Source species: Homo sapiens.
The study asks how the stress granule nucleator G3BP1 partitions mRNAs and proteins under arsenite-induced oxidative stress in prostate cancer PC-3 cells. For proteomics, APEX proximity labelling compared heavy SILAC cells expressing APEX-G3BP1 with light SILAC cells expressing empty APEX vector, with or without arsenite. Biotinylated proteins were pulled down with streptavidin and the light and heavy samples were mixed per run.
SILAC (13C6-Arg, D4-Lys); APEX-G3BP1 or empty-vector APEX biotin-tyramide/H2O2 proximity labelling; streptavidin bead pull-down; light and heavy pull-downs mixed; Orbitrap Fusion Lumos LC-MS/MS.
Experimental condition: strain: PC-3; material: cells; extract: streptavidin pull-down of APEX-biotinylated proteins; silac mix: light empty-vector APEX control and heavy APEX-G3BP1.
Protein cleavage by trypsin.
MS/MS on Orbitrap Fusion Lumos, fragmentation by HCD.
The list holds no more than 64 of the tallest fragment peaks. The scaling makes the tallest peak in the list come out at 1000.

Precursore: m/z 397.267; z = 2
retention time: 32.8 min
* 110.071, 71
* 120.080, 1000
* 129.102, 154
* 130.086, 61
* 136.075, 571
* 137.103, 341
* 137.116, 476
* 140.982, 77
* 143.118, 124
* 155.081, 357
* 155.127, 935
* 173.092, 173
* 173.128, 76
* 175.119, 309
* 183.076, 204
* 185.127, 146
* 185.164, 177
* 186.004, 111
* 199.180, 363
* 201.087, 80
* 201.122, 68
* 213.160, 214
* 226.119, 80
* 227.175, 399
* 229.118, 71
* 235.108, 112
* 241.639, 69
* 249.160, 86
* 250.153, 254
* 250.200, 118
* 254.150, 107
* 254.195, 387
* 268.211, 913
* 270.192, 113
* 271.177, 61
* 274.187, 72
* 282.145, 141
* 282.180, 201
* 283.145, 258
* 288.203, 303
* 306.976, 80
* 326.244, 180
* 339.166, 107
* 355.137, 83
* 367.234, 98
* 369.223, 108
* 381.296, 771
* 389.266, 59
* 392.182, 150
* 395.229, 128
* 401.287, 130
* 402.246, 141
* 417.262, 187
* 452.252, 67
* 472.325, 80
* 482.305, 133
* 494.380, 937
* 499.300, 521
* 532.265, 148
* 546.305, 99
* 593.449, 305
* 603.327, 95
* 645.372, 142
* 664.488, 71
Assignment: EAVLLLK[+8.0142]
Match confidence: 0.99
Mods: a heavy SILAC label on K7 | Chemical formula: C31[13C]6H68N6[15N]2O10 | Monoisotopic mass: 792.5200 Da | Backbone bonds with an ion: 6 of 6 | From protein: Large ribosomal subunit protein uL4 (RPL4, P36578) | Protein positions: 166-172 | Organism: Homo sapiens | Precursor neutral mass: 792.519 Da
Peaks accounted for: 137.116: y(1)-H2O | 155.127: y(1) | 173.092: a(2) | 183.076: b(2)-H2O | 201.087: b(2) | 250.200: y(2)-H2O | 268.211: y(2) | 282.145: b(3)-H2O | 326.244: internal VLL | 381.296: y(3) | 395.229: b(4)-H2O | 494.380: y(4) | 593.449: y(5) | 664.488: y(6)